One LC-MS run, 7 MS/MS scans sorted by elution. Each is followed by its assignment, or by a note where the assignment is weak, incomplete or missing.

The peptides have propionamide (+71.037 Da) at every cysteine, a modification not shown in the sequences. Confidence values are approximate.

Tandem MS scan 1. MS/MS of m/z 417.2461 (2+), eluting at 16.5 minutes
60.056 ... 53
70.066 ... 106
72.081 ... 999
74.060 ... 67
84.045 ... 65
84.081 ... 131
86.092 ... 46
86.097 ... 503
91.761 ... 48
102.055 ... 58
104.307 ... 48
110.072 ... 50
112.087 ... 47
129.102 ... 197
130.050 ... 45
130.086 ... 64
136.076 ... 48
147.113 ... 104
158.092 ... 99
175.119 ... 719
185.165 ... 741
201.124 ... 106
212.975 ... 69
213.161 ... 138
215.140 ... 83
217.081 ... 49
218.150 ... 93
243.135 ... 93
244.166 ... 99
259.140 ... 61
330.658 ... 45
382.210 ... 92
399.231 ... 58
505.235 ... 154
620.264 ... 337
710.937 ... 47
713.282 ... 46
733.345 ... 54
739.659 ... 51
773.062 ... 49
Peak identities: none made
Call: unassigned
Measured neutral mass: 832.478 Da

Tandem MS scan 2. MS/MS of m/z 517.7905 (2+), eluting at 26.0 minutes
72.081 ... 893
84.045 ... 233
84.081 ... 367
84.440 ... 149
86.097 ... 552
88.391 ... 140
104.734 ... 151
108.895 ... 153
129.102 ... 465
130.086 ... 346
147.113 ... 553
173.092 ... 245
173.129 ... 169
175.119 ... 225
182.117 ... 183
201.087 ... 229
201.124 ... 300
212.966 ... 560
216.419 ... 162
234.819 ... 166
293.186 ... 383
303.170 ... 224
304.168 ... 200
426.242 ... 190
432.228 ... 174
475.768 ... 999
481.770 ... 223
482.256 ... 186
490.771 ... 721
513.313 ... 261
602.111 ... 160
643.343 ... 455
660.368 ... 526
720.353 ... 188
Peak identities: none made
Call: none found
Measured neutral mass: 1033.566 Da

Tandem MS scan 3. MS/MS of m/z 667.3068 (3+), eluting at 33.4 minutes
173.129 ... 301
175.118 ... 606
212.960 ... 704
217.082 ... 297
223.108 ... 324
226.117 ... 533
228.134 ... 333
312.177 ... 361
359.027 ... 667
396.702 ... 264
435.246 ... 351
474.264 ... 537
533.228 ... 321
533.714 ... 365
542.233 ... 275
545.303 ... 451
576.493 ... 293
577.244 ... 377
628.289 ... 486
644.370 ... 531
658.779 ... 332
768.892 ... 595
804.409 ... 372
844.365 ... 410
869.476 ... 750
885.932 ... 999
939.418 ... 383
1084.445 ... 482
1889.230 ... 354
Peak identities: none made
Call: no confident match
Measured neutral mass: 1998.899 Da

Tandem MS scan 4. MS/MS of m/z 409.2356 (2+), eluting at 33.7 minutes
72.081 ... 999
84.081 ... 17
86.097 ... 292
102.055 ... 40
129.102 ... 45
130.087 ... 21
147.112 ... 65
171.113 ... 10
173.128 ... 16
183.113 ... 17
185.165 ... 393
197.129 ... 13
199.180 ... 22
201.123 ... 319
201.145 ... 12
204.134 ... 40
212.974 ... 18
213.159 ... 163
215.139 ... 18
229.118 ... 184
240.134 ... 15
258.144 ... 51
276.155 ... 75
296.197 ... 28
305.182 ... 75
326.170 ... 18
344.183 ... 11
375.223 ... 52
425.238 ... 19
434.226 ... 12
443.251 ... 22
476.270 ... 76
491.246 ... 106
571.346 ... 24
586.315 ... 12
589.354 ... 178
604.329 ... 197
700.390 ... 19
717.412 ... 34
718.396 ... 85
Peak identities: 147.112: y1+ +K, 276.155: y2+ +E, 375.223: y3+ +V, 476.270: y4+ +T, 589.354: y5+ +L, 718.396: y6+ +E, 229.118: b2+ +VE, 443.251: b4+ +LT, 129.102: y1-H2O+, 130.087: y1-NH3+, 258.144: y2-H2O+, 571.346: y5-H2O+, 700.390: y6-H2O+, 425.238: b4-H2O+, 201.123: a2+, 197.129: internal-LT-H2O, 215.139: internal-LT, 326.170: internal-ELT-H2O, 344.183: internal-ELT, 72.081: imm(V), 84.081: imm(K-NH3), 86.097: imm(L/I), 102.055: imm(E)
Call: VELTVEK
Confidence: more likely than not
Lower-ranked matches: VEITVEK - less likely
The sequence fits with Ile and with Leu.
Measured neutral mass: 816.457 Da
Apparently also in the isolation window: VLLGETGK, charge 2, m/z 408.75; its peaks: 204.134: y2+, 213.159: b2+, 305.182: y3+, 434.226: y4+, 491.246: y5+, 604.329: y6+, 717.412: y7+

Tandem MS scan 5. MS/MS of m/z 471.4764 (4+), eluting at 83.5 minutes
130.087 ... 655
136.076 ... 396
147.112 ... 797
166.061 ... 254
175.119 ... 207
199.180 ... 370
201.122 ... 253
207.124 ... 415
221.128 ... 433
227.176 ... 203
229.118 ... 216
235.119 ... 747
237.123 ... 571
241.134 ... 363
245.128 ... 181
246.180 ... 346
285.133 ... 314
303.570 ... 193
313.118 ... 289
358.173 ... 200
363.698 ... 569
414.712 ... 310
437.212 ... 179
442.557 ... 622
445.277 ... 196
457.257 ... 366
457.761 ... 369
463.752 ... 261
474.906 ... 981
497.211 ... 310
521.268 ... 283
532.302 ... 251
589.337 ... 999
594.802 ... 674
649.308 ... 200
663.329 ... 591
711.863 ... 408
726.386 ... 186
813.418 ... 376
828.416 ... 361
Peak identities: none made
Call: no peptide assigned
Measured neutral mass: 1881.876 Da

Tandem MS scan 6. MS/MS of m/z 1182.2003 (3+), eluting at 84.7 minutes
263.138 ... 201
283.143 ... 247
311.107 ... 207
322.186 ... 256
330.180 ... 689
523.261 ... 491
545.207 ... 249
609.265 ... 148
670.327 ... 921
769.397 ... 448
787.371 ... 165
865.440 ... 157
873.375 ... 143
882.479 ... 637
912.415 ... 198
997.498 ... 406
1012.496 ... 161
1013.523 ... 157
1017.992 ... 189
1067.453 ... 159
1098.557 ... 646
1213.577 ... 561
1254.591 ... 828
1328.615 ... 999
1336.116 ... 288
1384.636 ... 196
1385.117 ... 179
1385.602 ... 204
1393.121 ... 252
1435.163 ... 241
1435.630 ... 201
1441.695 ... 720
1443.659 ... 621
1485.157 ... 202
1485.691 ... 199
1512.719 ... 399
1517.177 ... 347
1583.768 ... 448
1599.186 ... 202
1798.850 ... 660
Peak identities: none made
Call: not identified
Measured neutral mass: 3543.579 Da

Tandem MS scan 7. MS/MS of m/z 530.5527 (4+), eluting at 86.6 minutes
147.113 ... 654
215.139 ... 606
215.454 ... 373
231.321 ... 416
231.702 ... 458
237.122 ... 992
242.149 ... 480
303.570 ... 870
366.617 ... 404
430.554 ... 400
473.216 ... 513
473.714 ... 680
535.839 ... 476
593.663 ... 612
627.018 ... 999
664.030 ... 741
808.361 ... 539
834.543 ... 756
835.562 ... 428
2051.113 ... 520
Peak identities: none made
Call: no confident match
Measured neutral mass: 2118.182 Da

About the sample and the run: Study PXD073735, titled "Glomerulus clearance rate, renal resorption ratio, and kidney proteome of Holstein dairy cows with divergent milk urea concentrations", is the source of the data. Species of origin: Bos taurus. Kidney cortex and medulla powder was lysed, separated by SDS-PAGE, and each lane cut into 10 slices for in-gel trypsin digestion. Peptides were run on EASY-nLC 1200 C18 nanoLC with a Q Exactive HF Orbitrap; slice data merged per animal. Experimental condition: strain: German Holstein; material: kidney cortex and medulla; medium: total mixed ration, 15% crude protein. Cleaved with trypsin. What were the spectra measured on? Q Exactive HF.